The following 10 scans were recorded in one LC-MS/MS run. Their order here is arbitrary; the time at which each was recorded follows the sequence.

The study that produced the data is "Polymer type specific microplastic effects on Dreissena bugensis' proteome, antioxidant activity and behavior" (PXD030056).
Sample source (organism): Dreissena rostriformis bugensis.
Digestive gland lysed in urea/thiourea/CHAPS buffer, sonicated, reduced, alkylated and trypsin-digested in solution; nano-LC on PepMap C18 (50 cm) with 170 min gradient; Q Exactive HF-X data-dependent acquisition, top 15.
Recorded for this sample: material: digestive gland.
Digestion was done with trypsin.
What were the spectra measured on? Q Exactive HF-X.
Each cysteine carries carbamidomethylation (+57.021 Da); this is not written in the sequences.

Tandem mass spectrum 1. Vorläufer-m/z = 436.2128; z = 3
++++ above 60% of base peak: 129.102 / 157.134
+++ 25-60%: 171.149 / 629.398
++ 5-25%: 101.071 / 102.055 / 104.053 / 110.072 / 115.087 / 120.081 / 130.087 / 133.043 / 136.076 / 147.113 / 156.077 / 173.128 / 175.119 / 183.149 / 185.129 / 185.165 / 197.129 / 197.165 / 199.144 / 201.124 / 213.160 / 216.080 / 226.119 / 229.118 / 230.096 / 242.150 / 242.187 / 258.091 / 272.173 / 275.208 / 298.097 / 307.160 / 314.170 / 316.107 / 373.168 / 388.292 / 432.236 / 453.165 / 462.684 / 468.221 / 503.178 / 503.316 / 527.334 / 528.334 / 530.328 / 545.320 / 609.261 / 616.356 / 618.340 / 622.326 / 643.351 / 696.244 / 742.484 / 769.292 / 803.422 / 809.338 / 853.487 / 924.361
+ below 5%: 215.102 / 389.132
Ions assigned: 156.08 y1 +H, 316.11 y2 +C, 453.17 y3 +H, 696.24 y5 +NE, 809.34 y6 +I, 924.36 y7 +D, 462.68 y7++, 185.13 b2 +AI, 298.10 y2-H2O, 157.13 a2, 314.17 internal VVD, 102.06 immonium E, 110.07 immonium H, 133.04 immonium C(cam)
Top hit: AIVVDINEHCH (high)
RT: 59.0 min

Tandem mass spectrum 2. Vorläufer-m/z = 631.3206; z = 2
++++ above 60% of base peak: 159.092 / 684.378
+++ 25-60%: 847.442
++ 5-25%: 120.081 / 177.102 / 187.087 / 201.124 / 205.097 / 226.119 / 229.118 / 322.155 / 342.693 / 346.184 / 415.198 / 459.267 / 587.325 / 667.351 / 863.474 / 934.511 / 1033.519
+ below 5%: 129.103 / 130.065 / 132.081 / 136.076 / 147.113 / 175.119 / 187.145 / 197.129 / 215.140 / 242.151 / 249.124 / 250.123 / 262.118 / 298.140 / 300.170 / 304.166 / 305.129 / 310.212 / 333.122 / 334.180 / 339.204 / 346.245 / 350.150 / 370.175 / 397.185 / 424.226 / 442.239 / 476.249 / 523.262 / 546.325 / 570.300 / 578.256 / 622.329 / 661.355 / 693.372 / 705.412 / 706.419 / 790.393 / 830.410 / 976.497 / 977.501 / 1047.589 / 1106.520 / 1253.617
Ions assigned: 175.12 y1 +R, 346.18 y3 +GN, 459.27 y4 +I, 587.33 y5 +Q, 684.38 y6 +P, 342.69 y6++, 847.44 y7 +Y, 424.23 y7++, 1033.52 y8 +W, 229.12 b2 +DL, 415.20 b3 +W, 578.26 b4 +Y, 442.24 y4-NH3, 570.30 y5-NH3, 667.35 y6-NH3, 334.18 y6-NH3++, 830.41 y7-NH3, 397.19 b3-H2O, 201.12 a2, 226.12 internal PQ, 242.15 internal QI, 300.17 internal LW, 322.16 internal WY-CO, 339.20 internal PQI, 350.15 internal WY, 136.08 immonium Y, 159.09 immonium W
Top hit: DLWYPQIGNR (high)
Further peaks fit a co-eluting peptide: GFGFVEFESVEDAEKAK [z=3] - 147.11 y1, 205.10 b2, 262.12 b3, 346.25 y3, 546.33 y5, 661.36 y6, 790.39 y7, 976.50 y9
RT: 108.3 min

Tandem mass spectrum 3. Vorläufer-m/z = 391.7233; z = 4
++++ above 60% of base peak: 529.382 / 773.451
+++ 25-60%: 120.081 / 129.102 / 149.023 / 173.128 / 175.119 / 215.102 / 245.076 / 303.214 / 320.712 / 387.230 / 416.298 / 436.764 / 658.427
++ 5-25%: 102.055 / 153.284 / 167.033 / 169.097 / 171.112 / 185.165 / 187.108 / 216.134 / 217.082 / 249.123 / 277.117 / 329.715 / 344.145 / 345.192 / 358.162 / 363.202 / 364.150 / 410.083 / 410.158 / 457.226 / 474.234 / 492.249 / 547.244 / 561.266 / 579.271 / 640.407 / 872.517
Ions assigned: 175.12 y1 +R, 303.21 y2 +K, 416.30 y3 +I, 529.38 y4 +L, 658.43 y5 +E, 329.72 y5++, 773.45 y6 +D, 387.23 y6++, 872.52 y7 +V, 436.76 y7++, 216.13 b2 +SK, 363.20 b3 +F, 492.25 b4 +E, 579.27 b5 +S, 320.71 y5-H2O++, 345.19 b3-H2O, 474.23 b4-H2O, 561.27 b5-H2O, 187.11 internal VD-CO, 215.10 internal VD, 217.08 internal ES, 245.08 internal DE, 249.12 internal FE-CO, 277.12 internal FE, 344.15 internal VDE, 358.16 internal DEL, 364.15 internal FES, 457.23 internal LVDE, 102.06 immonium E, 120.08 immonium F
Top hit: SKFESLVDELIKR (high)
RT: 105.8 min

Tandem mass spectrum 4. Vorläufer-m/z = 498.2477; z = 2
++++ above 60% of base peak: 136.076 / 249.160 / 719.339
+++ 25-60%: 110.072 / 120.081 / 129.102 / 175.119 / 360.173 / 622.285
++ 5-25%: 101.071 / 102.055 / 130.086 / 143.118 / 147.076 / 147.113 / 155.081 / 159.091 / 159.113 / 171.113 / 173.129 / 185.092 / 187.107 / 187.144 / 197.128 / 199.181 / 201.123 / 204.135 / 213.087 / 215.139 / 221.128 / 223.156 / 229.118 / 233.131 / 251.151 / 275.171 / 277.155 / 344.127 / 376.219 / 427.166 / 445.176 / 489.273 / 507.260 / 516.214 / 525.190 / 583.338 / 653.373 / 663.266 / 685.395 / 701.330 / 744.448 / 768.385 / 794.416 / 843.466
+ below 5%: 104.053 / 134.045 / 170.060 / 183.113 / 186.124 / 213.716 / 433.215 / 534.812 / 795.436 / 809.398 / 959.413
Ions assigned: 147.11 y1 +K, 204.14 y2 +G, 275.17 y3 +A, 376.22 y4 +T, 507.26 y5 +M, 622.29 y6 +D, 719.34 y7 +P, 360.17 y7++, 277.16 b2 +YI, 129.10 y1-H2O, 130.09 y1-NH3, 186.12 y2-H2O, 187.11 y2-NH3, 701.33 y7-H2O, 249.16 a2, 185.09 internal PD-CO, 213.09 internal PD, 344.13 internal PDM, 445.18 internal PDMT, 516.21 internal PDMTA, 104.05 immonium M, 136.08 immonium Y
Top hit: YIPDMTAGK (high)
RT: 61.0 min

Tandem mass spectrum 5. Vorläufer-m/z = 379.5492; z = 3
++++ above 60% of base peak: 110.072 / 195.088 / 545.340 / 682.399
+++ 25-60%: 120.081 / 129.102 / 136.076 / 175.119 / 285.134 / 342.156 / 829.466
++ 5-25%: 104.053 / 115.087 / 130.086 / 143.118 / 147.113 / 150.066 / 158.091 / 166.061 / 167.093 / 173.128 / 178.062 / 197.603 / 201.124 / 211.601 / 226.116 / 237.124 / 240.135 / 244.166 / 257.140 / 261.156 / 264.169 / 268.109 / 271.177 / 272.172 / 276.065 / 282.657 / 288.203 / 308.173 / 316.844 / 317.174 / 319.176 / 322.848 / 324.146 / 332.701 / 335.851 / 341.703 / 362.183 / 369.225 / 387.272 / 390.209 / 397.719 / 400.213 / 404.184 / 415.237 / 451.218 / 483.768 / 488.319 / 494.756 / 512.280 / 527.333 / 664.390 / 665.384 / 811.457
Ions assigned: 175.12 y1 +R, 288.20 y2 +L, 387.27 y3 +V, 488.32 y4 +T, 545.34 y5 +G, 682.40 y6 +H, 341.70 y6++, 829.47 y7 +F, 415.24 y7++, 483.77 y8++ +H, 322.85 y8+++, 512.28 y9++ +G, 308.17 b3 +LGH, 158.09 y1-NH3, 271.18 y2-NH3, 527.33 y5-H2O, 264.17 y5-H2O++, 664.39 y6-H2O, 332.70 y6-H2O++, 811.46 y7-H2O, 143.12 a2, 167.09 internal GH-CO, 173.13 internal TV-CO, 195.09 internal GH, 201.12 internal TV, 257.14 internal HF-CO, 285.13 internal HF, 342.16 internal GHF, 110.07 immonium H, 120.08 immonium F
Top hit: LGHFHGTVLR (high)
RT: 40.1 min

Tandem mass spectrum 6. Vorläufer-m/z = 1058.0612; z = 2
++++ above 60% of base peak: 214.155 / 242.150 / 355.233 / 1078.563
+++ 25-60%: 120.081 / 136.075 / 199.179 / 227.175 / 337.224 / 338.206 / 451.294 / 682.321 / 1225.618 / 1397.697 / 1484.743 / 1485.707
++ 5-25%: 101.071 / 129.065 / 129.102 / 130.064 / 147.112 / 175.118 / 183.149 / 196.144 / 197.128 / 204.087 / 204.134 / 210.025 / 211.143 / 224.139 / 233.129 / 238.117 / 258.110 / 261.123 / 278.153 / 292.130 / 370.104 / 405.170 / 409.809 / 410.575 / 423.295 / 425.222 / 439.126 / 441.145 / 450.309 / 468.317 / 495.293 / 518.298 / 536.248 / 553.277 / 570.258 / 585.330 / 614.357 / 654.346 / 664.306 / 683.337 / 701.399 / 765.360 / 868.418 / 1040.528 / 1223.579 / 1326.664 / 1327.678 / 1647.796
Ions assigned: 147.11 y1 +K, 278.15 y2 +M, 425.22 y3 +F, 553.28 y4 +Q, 682.32 y5 +E, 868.42 y7 +SV, 1078.56 y9 +PL, 1225.62 y10 +F, 1326.66 y11 +T, 1397.70 y12 +A, 1484.74 y13 +S, 1647.80 y14 +Y, 242.15 b2 +QI, 355.23 b3 +L, 468.32 b4 +L, 129.10 y1-H2O, 261.12 y2-NH3, 536.25 y4-NH3, 664.31 y5-H2O, 224.14 b2-H2O, 337.22 b3-H2O, 338.21 b3-NH3, 450.31 b4-H2O, 451.29 b4-NH3, 614.36 b5-NH3, 101.07 a1, 214.16 a2, 183.15 internal PL-CO, 199.18 internal IL-CO, 211.14 internal PL, 227.18 internal IL, 258.11 internal EQ, 654.35 internal PLSVEQ, 120.08 immonium F, 136.08 immonium Y, 1327.68 y11 iso1
Top hit: QILLYSATFPLSVEQFMK (high)
RT: 172.6 min

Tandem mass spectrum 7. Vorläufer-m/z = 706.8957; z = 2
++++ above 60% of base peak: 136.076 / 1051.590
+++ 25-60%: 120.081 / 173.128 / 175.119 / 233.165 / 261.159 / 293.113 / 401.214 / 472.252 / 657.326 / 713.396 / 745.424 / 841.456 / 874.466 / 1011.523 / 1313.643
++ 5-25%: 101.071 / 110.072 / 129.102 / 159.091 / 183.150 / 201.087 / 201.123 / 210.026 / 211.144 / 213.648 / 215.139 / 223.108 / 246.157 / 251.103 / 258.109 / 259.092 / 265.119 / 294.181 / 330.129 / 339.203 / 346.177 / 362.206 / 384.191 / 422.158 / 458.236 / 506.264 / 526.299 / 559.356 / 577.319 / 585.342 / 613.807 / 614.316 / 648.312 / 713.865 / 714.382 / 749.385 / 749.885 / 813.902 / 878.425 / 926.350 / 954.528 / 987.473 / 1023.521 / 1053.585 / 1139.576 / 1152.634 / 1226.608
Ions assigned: 175.12 y1 +R, 401.21 y3 +PE, 472.25 y4 +A, 585.34 y5 +L, 713.40 y6 +Q, 841.46 y7 +Q, 954.53 y8 +L, 1051.59 y9 +P, 526.30 y9++, 1152.63 y10 +T, 261.16 b2 +FL, 362.21 b3 +T, 384.19 y3-NH3, 233.17 a2, 339.20 internal PLQ, 101.07 immonium Q, 120.08 immonium F
Top hit: FLTPLQQLAPER (high)
RT: 109.0 min

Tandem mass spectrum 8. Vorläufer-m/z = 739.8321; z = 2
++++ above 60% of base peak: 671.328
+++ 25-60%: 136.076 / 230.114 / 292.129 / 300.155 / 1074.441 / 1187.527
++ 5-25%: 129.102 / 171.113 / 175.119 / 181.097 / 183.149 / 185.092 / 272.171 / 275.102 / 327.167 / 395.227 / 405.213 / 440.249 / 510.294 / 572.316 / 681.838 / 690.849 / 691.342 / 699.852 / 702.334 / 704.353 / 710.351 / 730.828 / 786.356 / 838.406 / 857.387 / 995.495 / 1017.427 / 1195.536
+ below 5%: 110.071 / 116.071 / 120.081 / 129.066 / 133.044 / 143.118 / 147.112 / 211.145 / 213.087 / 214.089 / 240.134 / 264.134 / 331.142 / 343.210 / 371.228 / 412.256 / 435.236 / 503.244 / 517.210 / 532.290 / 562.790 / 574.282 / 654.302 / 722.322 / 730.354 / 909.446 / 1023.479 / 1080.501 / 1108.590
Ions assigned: 175.12 y1 +R, 272.17 y2 +P, 343.21 y3 +A, 503.24 y4 +C, 574.28 y5 +A, 671.33 y6 +P, 786.36 y7 +D, 857.39 y8 +A, 1017.43 y9 +C, 1074.44 y10 +G, 1187.53 y11 +L, 292.13 b2 +YQ, 405.21 b3 +L, 654.30 y6-NH3, 275.10 b2-NH3, 264.13 a2, 730.83 precursor-H2O++, 143.12 internal LG-CO, 171.11 internal LG, 185.09 internal DP-CO, 213.09 internal DP, 331.14 internal LGC, 133.04 immonium C(cam), 136.08 immonium Y
Top hit: YQLGCADPACAPR (high)
RT: 66.4 min

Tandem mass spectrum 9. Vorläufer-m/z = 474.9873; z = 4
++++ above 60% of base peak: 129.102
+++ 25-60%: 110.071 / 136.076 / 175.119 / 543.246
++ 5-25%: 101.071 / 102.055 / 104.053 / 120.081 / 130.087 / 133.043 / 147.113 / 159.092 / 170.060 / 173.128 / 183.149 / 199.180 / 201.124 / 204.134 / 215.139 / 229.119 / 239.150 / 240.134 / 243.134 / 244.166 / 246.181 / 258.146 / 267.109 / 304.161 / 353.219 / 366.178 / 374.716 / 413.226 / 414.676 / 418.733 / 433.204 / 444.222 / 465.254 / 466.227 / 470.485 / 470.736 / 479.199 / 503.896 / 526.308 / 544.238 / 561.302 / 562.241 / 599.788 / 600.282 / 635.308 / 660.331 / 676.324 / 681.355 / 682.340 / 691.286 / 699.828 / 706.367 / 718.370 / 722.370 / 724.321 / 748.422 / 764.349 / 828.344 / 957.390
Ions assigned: 175.12 y1 +R, 304.16 y2 +E, 433.20 y3 +E, 562.24 y4 +E, 691.29 y5 +E, 828.34 y6 +H, 414.68 y6++, 957.39 y7 +E, 479.20 y7++, 543.25 y8++ +K, 599.79 y9++ +I, 635.31 y10++ +A, 699.83 y11++ +E, 764.35 y12++ +E, 544.24 y4-H2O, 239.15 b2-H2O, 240.13 b2-NH3, 120.08 b2-H2O++, 353.22 b3-NH3, 681.36 b6-H2O, 682.34 b6-NH3, 101.07 a1, 470.49 precursor-H2O++++, 470.74 precursor-NH3++++, 215.14 internal IE-CO, 243.13 internal IE, 258.15 internal KE, 267.11 internal EH, 102.06 immonium E, 110.07 immonium H
Top hit: QKIEEAIKEHEEEER (high)
RT: 45.4 min

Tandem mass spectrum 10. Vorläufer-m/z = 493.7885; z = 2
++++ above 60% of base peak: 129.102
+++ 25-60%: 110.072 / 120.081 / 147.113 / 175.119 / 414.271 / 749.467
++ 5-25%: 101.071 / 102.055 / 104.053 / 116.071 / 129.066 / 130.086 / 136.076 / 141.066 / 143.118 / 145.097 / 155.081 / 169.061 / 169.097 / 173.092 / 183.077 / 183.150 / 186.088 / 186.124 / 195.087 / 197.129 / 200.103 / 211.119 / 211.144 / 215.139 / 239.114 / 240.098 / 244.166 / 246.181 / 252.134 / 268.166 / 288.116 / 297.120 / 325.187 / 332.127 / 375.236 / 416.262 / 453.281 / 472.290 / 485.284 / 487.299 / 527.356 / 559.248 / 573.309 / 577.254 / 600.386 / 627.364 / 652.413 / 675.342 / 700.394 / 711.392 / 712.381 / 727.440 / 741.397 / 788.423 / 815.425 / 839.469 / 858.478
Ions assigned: 147.11 y1 +K, 246.18 y2 +V, 414.27 y4 +PA, 527.36 y5 +I, 727.44 y7 +AE, 858.48 y8 +M, 573.31 b5, 741.40 b7 +PA, 129.10 y1-H2O, 130.09 y1-NH3, 268.17 internal PAV, 332.13 internal MAE, 102.06 immonium E, 104.05 immonium M
Top hit: KMAEIPAVK (high)
RT: 47.9 min